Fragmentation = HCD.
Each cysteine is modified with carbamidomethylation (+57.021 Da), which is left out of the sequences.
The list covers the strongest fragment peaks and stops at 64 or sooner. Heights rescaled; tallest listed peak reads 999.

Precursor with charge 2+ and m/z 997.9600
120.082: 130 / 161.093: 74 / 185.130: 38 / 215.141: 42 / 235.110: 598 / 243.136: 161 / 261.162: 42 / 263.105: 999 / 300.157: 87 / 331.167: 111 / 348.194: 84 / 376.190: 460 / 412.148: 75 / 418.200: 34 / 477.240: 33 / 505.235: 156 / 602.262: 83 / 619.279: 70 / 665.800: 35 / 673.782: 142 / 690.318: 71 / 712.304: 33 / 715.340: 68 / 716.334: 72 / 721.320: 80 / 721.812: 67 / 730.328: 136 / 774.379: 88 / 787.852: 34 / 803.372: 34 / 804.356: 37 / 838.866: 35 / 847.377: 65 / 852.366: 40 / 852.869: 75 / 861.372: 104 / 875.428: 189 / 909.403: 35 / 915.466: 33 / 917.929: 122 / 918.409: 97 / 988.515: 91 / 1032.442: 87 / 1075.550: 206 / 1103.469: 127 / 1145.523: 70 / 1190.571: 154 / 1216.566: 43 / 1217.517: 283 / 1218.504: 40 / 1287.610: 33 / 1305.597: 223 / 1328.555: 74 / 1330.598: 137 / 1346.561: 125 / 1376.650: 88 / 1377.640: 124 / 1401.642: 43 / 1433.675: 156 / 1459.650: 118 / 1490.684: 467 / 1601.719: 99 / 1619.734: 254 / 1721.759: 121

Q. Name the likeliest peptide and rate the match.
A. DFIEGGADDSITRDDNIAA (secure)

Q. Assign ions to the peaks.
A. 263.105 (b2); 235.110 (a2); 1490.684 (y15); 376.190 (b3); 1619.734 (y16); 1305.597 (y12); 1075.550 (y10); 875.428 (y8); 243.136 (internal IE); 1433.675 (y14); 505.235 (b4); 1190.571 (y11); 120.082 (imm(F)); 1377.640 (b13); 917.929 (b17^2); 1721.759 (b16); 861.372 (b16^2); 1601.719 (y16-H2O); 988.515 (y9); 774.379 (y7); 1376.650 (y13); 300.157 (internal IEG); 348.194 (a3); 852.869 (b16-NH3^2); 161.093 (y2); 690.318 (b7); 619.279 (b6); 215.141 (internal IT); 261.162 (internal FI); 852.366 (b16-H2O^2); 185.130 (internal IA); 804.356 (b15^2); 909.403 (b17-NH3^2); 477.240 (a4); 1287.610 (y12-H2O)

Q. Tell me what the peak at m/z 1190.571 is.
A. m/z 1190.571 is assigned as y11, that is, the last 11 residues (DSITRDDNIAA), charge 1+.